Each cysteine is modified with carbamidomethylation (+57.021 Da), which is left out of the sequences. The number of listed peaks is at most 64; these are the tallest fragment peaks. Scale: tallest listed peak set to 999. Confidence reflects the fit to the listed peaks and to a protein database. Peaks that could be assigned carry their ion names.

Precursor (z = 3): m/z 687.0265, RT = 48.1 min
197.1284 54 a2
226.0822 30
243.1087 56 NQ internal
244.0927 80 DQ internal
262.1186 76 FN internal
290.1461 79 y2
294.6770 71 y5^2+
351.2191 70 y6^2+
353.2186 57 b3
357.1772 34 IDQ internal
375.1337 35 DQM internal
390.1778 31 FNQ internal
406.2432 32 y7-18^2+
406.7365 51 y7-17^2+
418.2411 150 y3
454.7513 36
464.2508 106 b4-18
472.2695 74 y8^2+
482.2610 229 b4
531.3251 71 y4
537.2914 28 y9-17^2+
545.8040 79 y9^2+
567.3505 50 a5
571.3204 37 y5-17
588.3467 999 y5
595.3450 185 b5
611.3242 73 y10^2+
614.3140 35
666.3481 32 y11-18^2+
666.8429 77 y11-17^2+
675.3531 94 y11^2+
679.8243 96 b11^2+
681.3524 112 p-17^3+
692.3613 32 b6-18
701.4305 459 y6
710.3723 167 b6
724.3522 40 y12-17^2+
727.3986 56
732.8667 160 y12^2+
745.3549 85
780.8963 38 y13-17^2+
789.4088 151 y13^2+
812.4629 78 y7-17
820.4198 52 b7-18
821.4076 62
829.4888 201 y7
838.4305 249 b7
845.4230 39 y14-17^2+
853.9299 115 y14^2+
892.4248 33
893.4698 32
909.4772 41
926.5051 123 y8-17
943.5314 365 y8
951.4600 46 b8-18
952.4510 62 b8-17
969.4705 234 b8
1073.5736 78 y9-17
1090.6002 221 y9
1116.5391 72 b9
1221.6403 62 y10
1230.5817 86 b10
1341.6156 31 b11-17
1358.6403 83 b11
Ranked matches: {"(-17.03)-QIKEIDQMFNQIGIKDR": 0.99}
Modifications: cyclisation to pyroglutamate on the N-terminus; Formula: C90H147N25O28S; Precursor mass error: +0.4 ppm; Explained intensity: 94%; Bond coverage: 13 of 16; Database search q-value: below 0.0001; From protein: Succinate dehydrogenase [ubiquinone] flavoprotein subunit, mitochondrial (CTHT_0057970, G0SCP6); Measured neutral mass: 2058.058 Da; Stretches of unproven order: Q1-K3, D16-R17

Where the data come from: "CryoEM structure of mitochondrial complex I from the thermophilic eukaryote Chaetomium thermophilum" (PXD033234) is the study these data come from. The sample was obtained from Thermochaetoides thermophila. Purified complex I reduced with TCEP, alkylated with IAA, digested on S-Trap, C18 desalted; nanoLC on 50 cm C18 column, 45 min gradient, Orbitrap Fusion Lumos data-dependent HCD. Sample conditions: material: purified mitochondrial complex I. The proteins had been digested by trypsin. Note that the data were acquired on Orbitrap Fusion Lumos with HCD fragmentation.